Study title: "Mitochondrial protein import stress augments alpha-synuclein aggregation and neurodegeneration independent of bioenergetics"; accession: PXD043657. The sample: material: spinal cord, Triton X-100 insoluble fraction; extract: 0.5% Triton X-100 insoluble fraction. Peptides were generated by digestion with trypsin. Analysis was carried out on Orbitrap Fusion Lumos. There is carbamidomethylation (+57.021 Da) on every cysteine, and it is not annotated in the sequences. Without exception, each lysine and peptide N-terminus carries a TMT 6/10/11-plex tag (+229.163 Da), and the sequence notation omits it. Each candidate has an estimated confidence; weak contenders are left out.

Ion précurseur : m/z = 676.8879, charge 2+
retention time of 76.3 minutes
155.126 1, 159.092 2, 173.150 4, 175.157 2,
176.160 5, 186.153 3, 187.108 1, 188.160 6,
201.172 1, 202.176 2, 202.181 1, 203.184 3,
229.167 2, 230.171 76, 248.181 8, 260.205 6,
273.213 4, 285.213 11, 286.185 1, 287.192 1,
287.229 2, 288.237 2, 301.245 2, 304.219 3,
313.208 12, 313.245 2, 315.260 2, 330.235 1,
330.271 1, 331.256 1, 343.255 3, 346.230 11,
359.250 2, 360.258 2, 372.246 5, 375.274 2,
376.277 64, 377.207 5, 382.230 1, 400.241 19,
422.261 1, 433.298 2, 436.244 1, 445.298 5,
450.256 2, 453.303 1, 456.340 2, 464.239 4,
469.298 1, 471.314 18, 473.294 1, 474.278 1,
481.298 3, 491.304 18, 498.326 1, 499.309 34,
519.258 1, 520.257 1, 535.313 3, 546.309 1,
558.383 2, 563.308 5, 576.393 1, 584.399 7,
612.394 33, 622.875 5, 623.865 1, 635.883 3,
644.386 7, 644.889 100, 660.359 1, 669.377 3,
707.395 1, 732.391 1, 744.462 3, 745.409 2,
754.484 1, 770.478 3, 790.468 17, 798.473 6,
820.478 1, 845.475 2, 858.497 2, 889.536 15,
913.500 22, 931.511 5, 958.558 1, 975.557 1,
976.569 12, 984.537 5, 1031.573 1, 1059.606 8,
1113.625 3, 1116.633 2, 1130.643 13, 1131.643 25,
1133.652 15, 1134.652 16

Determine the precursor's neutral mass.
Using (m/z − 1.00728) × 2, the mass is 1351.761 Da.

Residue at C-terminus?
Lysine, K.

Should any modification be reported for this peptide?
Yes, report oxidation on M1.

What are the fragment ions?
159.092 = W immonium, 230.171 = whole tag, 359.250 = y1-NH3, 376.277 = y1, 377.207 = b1, 400.241 = b2-CH4SO, 436.244 = a2, 464.239 = b2, 473.294 = y2-H2O, 474.278 = y2-NH3, 491.304 = y2, 499.309 = b3-CH4SO, 535.313 = a3, 563.308 = b3, 612.394 = b4-CH4SO, 644.889 = parent-CH4SO^2, 660.359 = y3-NH3, 790.468 = y4, 798.473 = b5-CH4SO, 889.536 = y5, 913.500 = b6-CH4SO, 958.558 = y6-H2O, 976.569 = y6

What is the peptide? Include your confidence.
M[Oxidation]SVIWDK
Chance of being right: 99%